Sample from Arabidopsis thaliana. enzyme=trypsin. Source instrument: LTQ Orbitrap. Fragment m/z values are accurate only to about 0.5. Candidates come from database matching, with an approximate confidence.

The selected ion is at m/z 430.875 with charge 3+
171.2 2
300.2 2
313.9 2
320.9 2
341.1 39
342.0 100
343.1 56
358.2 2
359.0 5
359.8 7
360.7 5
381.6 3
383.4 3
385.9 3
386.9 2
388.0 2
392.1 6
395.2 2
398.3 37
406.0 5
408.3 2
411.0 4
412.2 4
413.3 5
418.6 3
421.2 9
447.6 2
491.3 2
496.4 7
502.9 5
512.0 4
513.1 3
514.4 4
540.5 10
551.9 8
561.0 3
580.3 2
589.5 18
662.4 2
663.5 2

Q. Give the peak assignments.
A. y10²⁺ = 561.0, y11²⁺ = 589.5, y10-H3PO4²⁺ = 512.0, y11-H3PO4²⁺ = 540.5

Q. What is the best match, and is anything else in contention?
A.
* LGEGAAES[+79.9663]LHVK: confident